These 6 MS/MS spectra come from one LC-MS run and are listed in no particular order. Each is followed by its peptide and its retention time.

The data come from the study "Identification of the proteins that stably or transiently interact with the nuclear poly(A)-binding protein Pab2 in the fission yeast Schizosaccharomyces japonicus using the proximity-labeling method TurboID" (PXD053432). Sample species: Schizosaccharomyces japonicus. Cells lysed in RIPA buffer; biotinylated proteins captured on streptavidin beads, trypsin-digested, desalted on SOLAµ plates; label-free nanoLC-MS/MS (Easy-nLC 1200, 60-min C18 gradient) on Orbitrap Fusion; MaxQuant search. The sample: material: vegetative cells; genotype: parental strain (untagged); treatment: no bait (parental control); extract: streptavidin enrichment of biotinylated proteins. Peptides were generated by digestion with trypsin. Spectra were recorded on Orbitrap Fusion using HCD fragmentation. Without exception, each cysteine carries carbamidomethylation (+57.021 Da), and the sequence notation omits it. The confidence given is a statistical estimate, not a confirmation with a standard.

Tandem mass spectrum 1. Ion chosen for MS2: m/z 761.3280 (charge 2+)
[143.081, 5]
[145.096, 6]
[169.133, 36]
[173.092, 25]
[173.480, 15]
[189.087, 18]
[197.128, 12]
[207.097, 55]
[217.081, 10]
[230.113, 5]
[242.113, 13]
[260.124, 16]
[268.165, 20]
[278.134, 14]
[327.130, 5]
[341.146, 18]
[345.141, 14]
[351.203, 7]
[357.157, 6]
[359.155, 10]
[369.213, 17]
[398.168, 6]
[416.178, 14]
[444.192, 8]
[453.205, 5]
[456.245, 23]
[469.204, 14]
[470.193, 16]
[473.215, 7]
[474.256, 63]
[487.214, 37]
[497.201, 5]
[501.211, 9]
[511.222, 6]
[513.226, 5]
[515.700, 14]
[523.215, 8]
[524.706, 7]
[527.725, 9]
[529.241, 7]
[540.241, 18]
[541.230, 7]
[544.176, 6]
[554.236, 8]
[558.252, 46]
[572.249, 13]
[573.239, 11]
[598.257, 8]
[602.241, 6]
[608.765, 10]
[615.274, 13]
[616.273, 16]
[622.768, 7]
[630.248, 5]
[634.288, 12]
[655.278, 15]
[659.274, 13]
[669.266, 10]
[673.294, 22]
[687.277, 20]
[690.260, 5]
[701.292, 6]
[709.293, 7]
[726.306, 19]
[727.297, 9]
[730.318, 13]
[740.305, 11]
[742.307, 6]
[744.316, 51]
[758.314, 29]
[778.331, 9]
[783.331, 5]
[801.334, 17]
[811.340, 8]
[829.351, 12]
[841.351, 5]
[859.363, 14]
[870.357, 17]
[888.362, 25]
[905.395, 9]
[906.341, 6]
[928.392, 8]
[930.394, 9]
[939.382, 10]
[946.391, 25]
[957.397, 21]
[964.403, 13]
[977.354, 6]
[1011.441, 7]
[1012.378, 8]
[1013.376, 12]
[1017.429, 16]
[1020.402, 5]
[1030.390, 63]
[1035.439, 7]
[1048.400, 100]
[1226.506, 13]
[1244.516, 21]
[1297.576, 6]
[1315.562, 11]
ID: AASEQAGEGSCPVATS (99%)
Assignments: 207.097 is y2 | 278.134 is y3 | 474.256 is y5 | 634.288 is y6 | 778.331 is y8 | 964.403 is y10 | 1035.439 is y11 | 143.081 is b2 | 230.113 is b3 | 359.155 is b4 | 487.214 is b5 | 558.252 is b6 | 615.274 is b7 | 744.316 is b8 | 801.334 is b9 | 888.362 is b10 | 1048.400 is b11 | 1244.516 is b13 | 1315.562 is b14 | 189.087 is y2-H2O | 260.124 is y3-H2O | 456.245 is y5-H2O | 616.273 is y6-H2O | 946.391 is y10-H2O | 1017.429 is y11-H2O | 341.146 is b4-H2O | 469.204 is b5-H2O | 470.193 is b5-NH3 | 540.241 is b6-H2O | 541.230 is b6-NH3 | 726.306 is b8-H2O | 727.297 is b8-NH3 | 783.331 is b9-H2O | 870.357 is b10-H2O | 1030.390 is b11-H2O | 1226.506 is b13-H2O | 1020.402 is a11 | 145.096 is int. AT-CO | 169.133 is int. PV-CO | 173.092 is int. AT | 197.128 is int. PV | 217.081 is int. SE | 268.165 is int. PVA | 327.130 is int. SEQ-H2O | 345.141 is int. SEQ | 357.157 is int. CPV | 369.213 is int. PVAT | 416.178 is int. ASEQ | 444.192 is int. SCPV
Retention time: 17.9 min

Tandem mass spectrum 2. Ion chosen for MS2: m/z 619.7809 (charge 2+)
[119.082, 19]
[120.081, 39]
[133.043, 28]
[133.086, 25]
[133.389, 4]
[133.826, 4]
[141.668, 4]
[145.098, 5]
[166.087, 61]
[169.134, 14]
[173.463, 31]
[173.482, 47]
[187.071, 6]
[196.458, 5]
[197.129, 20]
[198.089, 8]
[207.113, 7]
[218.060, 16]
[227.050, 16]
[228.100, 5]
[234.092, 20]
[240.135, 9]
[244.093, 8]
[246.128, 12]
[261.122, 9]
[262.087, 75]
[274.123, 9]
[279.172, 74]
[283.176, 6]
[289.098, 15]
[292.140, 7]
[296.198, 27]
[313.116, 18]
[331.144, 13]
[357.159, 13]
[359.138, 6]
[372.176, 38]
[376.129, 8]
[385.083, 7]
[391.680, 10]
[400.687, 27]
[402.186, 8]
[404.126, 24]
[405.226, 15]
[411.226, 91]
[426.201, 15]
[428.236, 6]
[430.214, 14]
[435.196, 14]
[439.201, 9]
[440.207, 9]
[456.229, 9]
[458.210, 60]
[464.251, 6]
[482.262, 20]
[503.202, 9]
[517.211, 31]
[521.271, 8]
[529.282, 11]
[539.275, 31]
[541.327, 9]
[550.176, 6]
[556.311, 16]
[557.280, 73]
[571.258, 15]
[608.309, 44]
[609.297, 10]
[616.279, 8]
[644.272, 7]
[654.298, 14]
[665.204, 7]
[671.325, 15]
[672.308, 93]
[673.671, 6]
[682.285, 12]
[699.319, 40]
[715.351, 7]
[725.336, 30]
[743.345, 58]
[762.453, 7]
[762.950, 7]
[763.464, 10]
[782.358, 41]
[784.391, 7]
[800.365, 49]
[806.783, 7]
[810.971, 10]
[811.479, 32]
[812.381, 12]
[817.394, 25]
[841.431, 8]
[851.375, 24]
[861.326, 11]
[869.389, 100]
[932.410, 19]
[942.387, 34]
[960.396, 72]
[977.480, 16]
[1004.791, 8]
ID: TCPVVDAGCLF (99%)
Assignments: 166.087 is y1 | 279.172 is y2 | 439.201 is y3 | 682.285 is y6 | 977.480 is y9 | 262.087 is b2 | 359.138 is b3 | 458.210 is b4 | 557.280 is b5 | 672.308 is b6 | 743.345 is b7 | 800.365 is b8 | 960.396 is b9 | 654.298 is b6-H2O | 725.336 is b7-H2O | 782.358 is b8-H2O | 942.387 is b9-H2O | 234.092 is a2 | 331.144 is a3 | 430.214 is a4 | 529.282 is a5 | 715.351 is a7 | 169.134 is int. PV-CO | 187.071 is int. DA | 197.129 is int. PV | 218.060 is int. GC | 244.093 is int. DAG | 246.128 is int. CL-CO | 274.123 is int. CL | 289.098 is int. AGC | 296.198 is int. PVV | 357.159 is int. CPV | 404.126 is int. DAGC | 411.226 is int. PVVD | 456.229 is int. CPVV | 482.262 is int. PVVDA | 120.081 is imm F | 133.043 is imm C(cam)
Retention time: 51.7 min

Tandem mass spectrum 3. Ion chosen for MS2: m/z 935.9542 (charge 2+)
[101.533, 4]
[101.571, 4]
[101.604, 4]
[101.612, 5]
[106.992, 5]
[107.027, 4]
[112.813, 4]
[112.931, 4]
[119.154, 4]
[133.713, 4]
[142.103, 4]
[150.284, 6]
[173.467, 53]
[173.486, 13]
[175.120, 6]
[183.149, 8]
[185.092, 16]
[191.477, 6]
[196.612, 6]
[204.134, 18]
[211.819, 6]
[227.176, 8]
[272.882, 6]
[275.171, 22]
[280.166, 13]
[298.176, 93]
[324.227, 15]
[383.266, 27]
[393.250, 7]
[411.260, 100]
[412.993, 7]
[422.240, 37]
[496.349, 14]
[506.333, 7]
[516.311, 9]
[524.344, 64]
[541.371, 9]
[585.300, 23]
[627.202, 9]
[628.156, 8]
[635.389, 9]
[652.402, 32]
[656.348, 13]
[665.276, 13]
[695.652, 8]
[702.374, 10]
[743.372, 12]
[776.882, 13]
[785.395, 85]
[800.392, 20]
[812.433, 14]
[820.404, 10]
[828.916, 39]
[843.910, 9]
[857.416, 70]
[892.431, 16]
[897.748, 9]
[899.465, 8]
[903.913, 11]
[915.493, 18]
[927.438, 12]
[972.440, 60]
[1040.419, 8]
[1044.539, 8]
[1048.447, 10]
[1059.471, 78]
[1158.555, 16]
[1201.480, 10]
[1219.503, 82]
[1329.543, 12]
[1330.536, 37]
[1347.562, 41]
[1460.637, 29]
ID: SPIILQCSN[+0.9840]GGSAYFAGK (99%)
Assignments: 204.134 is y2 | 275.171 is y3 | 422.240 is y4 | 585.300 is y5 | 743.372 is y7 | 800.392 is y8 | 857.416 is y9 | 972.440 is y10 | 1059.471 is y11 | 1219.503 is y12 | 1347.562 is y13 | 1460.637 is y14 | 843.910 is y16 2+ | 892.431 is y17 2+ | 185.092 is b2 | 298.176 is b3 | 411.260 is b4 | 524.344 is b5 | 652.402 is b6 | 812.433 is b7 | 899.465 is b8 | 1329.543 is y13-H2O | 1330.536 is y13-NH3 | 665.276 is y13-H2O 2+ | 280.166 is b3-H2O | 393.250 is b4-H2O | 506.333 is b5-H2O | 383.266 is a4 | 496.349 is a5 | 927.438 is parent-NH3 2+ | 227.176 is int. II | 324.227 is int. PII
Retention time: 43.1 min

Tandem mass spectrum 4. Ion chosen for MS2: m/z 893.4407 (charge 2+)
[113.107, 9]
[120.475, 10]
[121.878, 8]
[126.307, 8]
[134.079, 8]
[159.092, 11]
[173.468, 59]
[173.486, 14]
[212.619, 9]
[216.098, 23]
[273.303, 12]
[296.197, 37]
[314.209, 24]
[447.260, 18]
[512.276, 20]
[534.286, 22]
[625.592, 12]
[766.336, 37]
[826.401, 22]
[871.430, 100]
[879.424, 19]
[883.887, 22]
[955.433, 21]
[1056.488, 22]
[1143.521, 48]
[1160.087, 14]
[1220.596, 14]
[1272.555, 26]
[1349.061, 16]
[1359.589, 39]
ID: LSLLSESTEYESSVNK (99%)
Assignments: 447.260 is y4 | 534.286 is y5 | 826.401 is y7 | 955.433 is y8 | 1056.488 is y9 | 1143.521 is y10 | 1272.555 is y11 | 1359.589 is y12 | 314.209 is b3 | 296.197 is b3-H2O
Retention time: 42.8 min

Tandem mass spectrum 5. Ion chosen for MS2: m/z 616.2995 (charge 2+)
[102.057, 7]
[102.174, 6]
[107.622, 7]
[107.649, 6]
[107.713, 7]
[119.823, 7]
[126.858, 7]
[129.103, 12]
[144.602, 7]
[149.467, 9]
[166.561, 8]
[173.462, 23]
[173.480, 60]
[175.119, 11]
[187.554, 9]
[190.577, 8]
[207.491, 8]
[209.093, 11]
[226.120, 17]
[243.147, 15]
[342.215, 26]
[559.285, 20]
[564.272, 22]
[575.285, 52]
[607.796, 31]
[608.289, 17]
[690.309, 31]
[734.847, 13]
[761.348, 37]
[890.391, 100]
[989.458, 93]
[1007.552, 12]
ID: NKVEAN[+0.9840]GVEDR (99%)
Assignments: 175.119 is y1 | 575.285 is y5 | 690.309 is y6 | 761.348 is y7 | 890.391 is y8 | 989.458 is y9 | 559.285 is y10 2+ | 243.147 is b2 | 342.215 is b3 | 226.120 is b2-NH3 | 607.796 is parent-NH3 2+ | 102.057 is imm E
Retention time: 11.6 min

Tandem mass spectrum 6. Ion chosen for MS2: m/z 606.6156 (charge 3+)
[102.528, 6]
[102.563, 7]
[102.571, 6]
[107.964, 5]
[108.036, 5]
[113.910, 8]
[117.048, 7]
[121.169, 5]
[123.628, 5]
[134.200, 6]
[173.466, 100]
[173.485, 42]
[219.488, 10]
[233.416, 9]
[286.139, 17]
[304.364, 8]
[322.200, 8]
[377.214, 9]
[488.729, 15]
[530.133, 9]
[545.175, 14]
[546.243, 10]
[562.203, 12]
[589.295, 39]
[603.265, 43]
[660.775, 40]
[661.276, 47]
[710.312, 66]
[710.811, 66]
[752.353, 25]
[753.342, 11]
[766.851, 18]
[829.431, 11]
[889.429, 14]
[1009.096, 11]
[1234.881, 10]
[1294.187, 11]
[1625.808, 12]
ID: GDIIVDGGN[+0.9840]SHYPDTTR (98%)
Assignments: 377.214 is y3 | 589.295 is y5 | 752.353 is y6 | 889.429 is y7 | 488.729 is y8 2+ | 546.243 is y9 2+ | 603.265 is y11 2+ | 660.775 is y12 2+ | 710.312 is y13 2+ | 766.851 is y14 2+ | 286.139 is b3 | 661.276 is y12 2+ isotope | 710.811 is y13 2+ isotope
Retention time: 30.1 min